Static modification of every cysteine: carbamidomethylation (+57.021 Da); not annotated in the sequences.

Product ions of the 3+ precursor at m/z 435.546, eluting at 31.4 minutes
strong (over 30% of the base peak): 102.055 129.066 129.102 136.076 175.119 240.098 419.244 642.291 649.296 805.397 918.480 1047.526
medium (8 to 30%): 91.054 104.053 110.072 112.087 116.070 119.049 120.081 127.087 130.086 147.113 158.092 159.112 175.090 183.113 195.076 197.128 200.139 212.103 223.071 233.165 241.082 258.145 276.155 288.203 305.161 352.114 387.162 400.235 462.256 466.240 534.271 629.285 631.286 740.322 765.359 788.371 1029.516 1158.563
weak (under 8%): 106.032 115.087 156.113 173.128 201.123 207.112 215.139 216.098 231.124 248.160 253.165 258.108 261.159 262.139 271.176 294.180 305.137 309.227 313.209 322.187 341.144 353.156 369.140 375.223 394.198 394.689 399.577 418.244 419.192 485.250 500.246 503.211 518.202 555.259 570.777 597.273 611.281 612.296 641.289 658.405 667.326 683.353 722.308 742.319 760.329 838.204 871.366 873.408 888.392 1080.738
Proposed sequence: EQEIRDDMIR (prob. 99%)
PTMs: none | Elemental formula: C52H89N17O20S | Bond coverage: 8 of 9 | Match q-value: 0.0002 | Precursor neutral mass: 1303.616 Da | Residues whose order the peaks leave open: E1-Q2
Explained peaks: a1 = 102.055 | imm(M) = 104.053 | imm(R-NH3) = 112.087 | y1-NH3 = 158.092 | y1 = 175.119 | b2-H2O = 240.098 | b2-NH3 = 241.082 | b2 = 258.108 | y2-NH3 = 271.176 | y2 = 288.203 | b3-H2O = 369.140 | int RDD = 387.162 | y6-H2O(2+) = 394.198 | y6-NH3(2+) = 394.689 | y3 = 419.244 | int IRDD = 500.246 | int RDDM = 518.202 | y4 = 534.271 | y5-H2O = 631.286 | y5 = 649.296 | y6-NH3 = 788.371 | y6 = 805.397 | y7 = 918.480 | y8-H2O = 1029.516 | y8 = 1047.526 | y9-NH3 = 1158.563

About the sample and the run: The analysed material came from Schistosoma mansoni. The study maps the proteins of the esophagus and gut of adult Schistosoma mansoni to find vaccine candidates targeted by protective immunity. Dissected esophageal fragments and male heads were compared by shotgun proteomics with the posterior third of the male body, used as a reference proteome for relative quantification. Protease for the digest: trypsin.